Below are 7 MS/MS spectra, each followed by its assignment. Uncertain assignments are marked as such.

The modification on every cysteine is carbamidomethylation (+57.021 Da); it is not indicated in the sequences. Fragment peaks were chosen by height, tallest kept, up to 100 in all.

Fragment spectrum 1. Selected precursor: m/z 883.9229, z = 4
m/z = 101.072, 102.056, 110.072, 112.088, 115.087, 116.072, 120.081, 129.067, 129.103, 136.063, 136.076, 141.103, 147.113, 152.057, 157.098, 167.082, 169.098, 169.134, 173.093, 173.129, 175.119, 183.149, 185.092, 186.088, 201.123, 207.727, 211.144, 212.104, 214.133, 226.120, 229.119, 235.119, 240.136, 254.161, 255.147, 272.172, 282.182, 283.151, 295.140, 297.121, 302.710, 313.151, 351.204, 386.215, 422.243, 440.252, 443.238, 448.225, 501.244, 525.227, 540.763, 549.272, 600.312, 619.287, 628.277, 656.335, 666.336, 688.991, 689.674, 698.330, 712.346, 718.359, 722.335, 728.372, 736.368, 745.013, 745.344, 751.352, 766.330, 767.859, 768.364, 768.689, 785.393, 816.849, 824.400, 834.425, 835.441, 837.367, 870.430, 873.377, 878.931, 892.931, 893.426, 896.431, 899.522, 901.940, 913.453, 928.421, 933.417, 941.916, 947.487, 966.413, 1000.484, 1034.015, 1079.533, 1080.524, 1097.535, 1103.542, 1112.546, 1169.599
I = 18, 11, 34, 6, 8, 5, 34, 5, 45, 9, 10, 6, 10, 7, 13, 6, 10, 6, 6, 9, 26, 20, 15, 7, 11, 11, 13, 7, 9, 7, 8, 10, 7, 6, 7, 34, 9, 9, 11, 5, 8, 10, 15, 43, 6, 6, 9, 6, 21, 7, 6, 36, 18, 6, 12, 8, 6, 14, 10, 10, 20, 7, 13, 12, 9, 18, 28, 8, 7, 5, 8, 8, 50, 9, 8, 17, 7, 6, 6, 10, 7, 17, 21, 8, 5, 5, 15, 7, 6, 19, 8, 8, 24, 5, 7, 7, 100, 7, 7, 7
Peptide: no confident match

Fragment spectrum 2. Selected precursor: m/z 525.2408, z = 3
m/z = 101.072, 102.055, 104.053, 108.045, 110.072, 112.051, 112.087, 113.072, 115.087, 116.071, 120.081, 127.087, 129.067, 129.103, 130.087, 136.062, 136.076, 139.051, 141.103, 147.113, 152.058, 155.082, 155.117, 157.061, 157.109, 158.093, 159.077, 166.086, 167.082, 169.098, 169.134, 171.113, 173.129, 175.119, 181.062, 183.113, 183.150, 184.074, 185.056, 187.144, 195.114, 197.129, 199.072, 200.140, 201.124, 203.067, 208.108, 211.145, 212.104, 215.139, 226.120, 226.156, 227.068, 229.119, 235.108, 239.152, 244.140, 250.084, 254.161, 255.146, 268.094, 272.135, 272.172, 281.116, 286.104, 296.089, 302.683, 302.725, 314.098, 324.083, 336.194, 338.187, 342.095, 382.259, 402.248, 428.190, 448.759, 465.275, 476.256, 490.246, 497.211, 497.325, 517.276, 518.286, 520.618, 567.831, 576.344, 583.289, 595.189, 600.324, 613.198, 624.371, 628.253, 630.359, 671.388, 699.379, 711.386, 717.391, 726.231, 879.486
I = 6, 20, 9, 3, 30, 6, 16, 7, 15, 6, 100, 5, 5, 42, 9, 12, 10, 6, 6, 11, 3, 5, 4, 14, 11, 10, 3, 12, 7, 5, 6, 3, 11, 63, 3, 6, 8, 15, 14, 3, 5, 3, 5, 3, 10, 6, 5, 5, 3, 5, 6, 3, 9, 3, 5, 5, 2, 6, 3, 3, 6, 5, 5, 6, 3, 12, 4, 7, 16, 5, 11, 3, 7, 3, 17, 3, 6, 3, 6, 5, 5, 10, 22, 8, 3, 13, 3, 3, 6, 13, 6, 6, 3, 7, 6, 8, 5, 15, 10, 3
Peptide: RSS[+79.9663]DSMLSIDLNR
Confidence in the match: likely, 70%
Alternatives: RS[+79.9663]SDSMLSIDLNR (long shot, 20%); RSSDS[+79.9663]MLSIDLNR (long shot, 10%)
The fragments leave the site open.
Peak identities, assuming the first:
ion	m/z
immonium M	104.053
immonium R-NH3	112.087
y1-H2O	157.109
y1-NH3	158.093
y1	175.119
b2	244.140
y2-NH3	272.135
y3	402.248
b4-H3PO4	428.190
y4	517.276
y4 iso1	518.286
b5-H2O	595.189
b5	613.198
y5	630.359
y6-H2O	699.379
y6	717.391
b6-H2O	726.231

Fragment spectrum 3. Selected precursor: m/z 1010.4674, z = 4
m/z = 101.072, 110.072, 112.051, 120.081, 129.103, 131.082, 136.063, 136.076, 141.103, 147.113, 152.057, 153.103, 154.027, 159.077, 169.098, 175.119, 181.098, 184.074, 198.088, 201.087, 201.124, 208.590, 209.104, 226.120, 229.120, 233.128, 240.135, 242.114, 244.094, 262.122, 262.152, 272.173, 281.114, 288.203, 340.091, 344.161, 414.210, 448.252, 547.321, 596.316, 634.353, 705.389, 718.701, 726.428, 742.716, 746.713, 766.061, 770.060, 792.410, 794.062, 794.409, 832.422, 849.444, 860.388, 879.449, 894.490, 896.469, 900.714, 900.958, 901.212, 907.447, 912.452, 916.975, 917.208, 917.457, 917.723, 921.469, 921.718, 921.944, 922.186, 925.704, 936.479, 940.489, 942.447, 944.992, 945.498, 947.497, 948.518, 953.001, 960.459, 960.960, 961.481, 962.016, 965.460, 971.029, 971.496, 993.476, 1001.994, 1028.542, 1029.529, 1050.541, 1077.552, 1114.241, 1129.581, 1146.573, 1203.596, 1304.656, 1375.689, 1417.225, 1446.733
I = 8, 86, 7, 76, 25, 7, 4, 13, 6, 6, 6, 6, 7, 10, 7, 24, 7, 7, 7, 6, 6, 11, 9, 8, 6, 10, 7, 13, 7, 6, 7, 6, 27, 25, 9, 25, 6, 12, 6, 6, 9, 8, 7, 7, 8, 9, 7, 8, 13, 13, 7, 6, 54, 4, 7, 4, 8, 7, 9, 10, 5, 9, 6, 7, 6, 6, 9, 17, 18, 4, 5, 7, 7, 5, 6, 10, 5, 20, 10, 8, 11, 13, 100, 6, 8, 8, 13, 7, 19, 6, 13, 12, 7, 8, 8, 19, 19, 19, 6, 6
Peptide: no peptide assigned

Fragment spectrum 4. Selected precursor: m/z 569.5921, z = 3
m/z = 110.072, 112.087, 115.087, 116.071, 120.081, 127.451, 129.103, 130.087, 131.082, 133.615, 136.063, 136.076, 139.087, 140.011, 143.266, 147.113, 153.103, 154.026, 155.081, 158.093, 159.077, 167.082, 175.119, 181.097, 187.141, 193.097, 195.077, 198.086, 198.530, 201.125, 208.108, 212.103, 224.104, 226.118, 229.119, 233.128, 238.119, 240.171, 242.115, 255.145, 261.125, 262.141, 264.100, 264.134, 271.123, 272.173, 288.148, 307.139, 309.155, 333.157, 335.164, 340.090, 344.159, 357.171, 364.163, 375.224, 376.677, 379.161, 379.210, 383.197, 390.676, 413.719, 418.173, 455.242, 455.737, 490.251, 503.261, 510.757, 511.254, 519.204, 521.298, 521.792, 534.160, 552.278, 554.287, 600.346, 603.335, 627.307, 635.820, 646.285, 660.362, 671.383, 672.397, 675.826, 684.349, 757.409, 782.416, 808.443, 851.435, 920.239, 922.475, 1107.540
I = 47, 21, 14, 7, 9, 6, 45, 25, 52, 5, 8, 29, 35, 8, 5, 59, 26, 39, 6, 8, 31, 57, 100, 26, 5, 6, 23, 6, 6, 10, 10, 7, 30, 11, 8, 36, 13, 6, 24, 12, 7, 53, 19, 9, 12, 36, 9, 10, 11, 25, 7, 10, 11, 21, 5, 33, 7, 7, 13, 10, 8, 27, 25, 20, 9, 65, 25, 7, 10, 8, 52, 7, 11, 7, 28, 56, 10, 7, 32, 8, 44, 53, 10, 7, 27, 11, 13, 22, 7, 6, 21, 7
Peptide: SAT[+79.9663]PYGQNHAGSAIPR
Confidence in the match: very likely, 90%
Alternatives: S[+79.9663]ATPYGQNHAGSAIPR (long shot, 10%)
The fragments leave the site open.
Mods: phosphorylation on T3; Chemical formula: C69H108N23O26P; Monoisotopic mass: 1705.7573 Da
Peak identities, assuming the first:
ion	m/z
immonium H	110.072
immonium R-NH3	112.087
a2	131.082
immonium Y	136.076
y1-NH3	158.093
b2	159.077
y1	175.119
b3-H3PO4	242.115
y2-NH3	255.145
y2	272.173
b3	340.090
y11²⁺	554.287
y6	600.346
y12-NH3²⁺	627.307
y12²⁺	635.820
y7	671.383
y7 iso1	672.397
y13-NH3²⁺	675.826
y13²⁺	684.349
y8	808.443
y9	922.475

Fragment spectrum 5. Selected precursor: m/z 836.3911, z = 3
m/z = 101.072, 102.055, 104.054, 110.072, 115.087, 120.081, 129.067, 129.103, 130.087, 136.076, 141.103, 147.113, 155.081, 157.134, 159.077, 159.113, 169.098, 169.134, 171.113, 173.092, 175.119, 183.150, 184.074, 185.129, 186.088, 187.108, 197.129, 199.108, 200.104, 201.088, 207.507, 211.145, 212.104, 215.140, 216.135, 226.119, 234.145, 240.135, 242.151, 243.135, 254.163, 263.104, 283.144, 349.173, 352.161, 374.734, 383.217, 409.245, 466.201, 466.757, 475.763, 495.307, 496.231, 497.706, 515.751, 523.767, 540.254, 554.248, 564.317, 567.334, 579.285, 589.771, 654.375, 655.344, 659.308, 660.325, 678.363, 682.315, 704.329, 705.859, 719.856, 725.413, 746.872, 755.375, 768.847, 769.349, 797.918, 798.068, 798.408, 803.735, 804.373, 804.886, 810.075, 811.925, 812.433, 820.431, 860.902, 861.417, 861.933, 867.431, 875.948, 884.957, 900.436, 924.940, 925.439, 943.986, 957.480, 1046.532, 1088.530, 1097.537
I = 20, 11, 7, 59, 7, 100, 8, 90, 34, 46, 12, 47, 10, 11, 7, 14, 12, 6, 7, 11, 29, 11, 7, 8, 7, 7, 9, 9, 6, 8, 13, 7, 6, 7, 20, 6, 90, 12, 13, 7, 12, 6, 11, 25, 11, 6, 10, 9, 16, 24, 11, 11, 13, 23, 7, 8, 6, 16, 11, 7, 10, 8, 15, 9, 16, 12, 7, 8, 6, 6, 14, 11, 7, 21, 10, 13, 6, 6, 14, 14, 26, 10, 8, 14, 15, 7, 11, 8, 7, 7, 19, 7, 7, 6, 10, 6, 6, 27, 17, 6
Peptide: GAIPRPRS[+79.9663]DTFEEALQYFDSK
Confidence in the match: very likely, 95%
Mods: phosphorylation on S8; Chemical formula: C108H164N29O38P; Monoisotopic mass: 2506.1530 Da
Peak identities:
ion	m/z
a2	101.072
immonium E	102.055
immonium F	120.081
b2	129.067
y1-H2O	129.103
y1-NH3	130.087
immonium Y	136.076
y1	147.113
int(AI-CO)	157.134
int(EA-CO)	173.092
int(IP-CO)	183.150
int(AI)	185.129
int(EA)	201.088
int(IP)	211.145
y2-H2O	216.135
y2	234.145
b3	242.151
int(PR)	254.163
int(FD)	263.104
y3	349.173
b7²⁺	374.734
b8-H3PO4²⁺	409.245
b9-H3PO4²⁺	466.757
b5	495.307
b9²⁺	515.751
b12-H3PO4²⁺	655.344
y5	659.308
b12²⁺	704.329
b13-H3PO4²⁺	719.856
b14-H3PO4²⁺	755.375
b13²⁺	768.847
y6-H2O	769.349
precursor-H3PO4³⁺	803.735
b14²⁺	804.373
b14²⁺ iso1	804.886
b15-H3PO4²⁺	811.925
b15-H3PO4²⁺ iso1	812.433
b15²⁺	860.902
b15²⁺ iso1	861.417
b15²⁺ iso2	861.933
b16-H3PO4²⁺	875.948
y7	900.436
b16²⁺	924.940
b16²⁺ iso1	925.439
b17-H3PO4²⁺	957.480
b19-H3PO4²⁺	1088.530

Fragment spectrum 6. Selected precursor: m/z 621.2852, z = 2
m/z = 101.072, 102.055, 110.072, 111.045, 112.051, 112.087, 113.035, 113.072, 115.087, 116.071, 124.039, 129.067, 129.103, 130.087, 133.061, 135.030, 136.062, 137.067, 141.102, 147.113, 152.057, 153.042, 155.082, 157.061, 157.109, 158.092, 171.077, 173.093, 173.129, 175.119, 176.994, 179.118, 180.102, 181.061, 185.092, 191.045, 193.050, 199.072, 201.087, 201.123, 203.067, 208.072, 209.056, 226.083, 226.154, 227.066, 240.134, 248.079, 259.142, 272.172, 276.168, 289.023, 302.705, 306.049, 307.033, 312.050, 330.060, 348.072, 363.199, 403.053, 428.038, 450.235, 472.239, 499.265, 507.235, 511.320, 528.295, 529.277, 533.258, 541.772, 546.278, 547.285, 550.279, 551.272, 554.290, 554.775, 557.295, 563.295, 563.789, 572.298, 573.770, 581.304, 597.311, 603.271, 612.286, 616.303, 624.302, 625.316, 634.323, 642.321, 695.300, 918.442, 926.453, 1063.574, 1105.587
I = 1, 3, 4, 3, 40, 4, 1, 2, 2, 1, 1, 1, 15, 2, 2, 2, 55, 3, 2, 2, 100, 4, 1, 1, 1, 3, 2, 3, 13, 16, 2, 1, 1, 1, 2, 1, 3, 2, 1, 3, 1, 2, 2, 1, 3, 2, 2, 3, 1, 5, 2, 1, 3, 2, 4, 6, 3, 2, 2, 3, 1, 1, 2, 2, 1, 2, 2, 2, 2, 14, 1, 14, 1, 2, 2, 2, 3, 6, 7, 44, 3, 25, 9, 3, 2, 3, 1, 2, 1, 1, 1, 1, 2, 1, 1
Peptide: SLGNRS[+79.9663]PSSTR
Confidence in the match: near certain, 98%
Mods: phosphorylation on S6; Chemical formula: C45H81N18O21P; Monoisotopic mass: 1240.5561 Da
Peak identities:
ion	m/z
immonium R-NH3	112.087
y1-H2O	157.109
y1-NH3	158.092
a2	173.129
y1	175.119
b2	201.123
b3-H2O	240.134
y2-NH3	259.142
y2	276.168
y3	363.199
y4	450.235
y9-H3PO4²⁺	472.239
b5	528.295
y5-H2O	529.277
y5	547.285
precursor-H3PO4²⁺	572.298
b6-H3PO4	597.311
precursor-H2O²⁺	612.286
y6-H3PO4	616.303
b6	695.300

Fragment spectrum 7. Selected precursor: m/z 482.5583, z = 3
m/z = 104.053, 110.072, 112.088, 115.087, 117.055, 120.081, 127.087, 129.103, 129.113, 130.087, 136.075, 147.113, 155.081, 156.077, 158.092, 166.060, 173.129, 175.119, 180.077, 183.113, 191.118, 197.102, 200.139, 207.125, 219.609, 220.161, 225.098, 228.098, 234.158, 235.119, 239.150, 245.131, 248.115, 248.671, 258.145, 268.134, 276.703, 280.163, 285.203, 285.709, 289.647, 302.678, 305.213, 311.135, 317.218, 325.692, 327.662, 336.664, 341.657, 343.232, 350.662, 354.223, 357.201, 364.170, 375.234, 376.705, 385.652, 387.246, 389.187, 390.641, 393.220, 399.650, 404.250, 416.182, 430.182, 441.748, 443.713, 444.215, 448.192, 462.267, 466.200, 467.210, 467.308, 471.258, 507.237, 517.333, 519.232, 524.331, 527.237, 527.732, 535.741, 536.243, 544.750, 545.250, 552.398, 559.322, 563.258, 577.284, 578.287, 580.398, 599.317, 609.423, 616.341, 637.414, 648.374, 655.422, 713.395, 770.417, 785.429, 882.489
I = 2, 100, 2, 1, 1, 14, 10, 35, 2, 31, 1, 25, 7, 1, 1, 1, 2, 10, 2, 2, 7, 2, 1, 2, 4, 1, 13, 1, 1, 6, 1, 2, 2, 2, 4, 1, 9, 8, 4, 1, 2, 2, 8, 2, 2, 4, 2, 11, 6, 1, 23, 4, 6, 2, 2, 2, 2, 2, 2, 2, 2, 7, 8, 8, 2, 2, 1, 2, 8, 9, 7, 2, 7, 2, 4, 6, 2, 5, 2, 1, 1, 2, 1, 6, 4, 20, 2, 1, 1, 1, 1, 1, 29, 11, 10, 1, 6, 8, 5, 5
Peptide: HSAST[+79.9663]PHMLSGLK
Confidence in the match: toss-up, 55%
Alternatives: HSAS[+79.9663]TPHMLSGLK (toss-up, 40%)
The fragments leave the site open.
Peak identities, assuming the first:
ion	m/z
immonium M	104.053
immonium H	110.072
y1-H2O	129.103
y1-NH3	130.087
y1	147.113
a2	197.102
int(PH-CO)	207.125
b2	225.098
int(PH)	235.119
int(ML)	245.131
int(LSG)	258.145
y3	317.218
b7-H3PO4²⁺	350.662
int(MLSG)	389.187
b7-H2O²⁺	390.641
y7²⁺	393.220
b7²⁺	399.650
y4	404.250
b8-H3PO4²⁺	416.182
y8²⁺	441.748
b5-H3PO4	466.200
b5-H3PO4 iso1	467.210
y5	517.333
b11-H3PO4²⁺	544.750
b6-H3PO4	563.258
y6	648.374
y7	785.429
y8	882.489

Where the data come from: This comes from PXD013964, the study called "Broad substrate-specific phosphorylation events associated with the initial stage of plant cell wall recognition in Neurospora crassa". The analysed material came from Neurospora crassa. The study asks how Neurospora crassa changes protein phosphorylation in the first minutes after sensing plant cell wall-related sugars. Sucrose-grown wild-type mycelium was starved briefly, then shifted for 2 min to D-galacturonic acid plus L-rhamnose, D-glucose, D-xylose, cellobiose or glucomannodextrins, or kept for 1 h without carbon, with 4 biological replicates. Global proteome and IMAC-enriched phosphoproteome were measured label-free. Measurements were performed with Q Exactive as the instrument.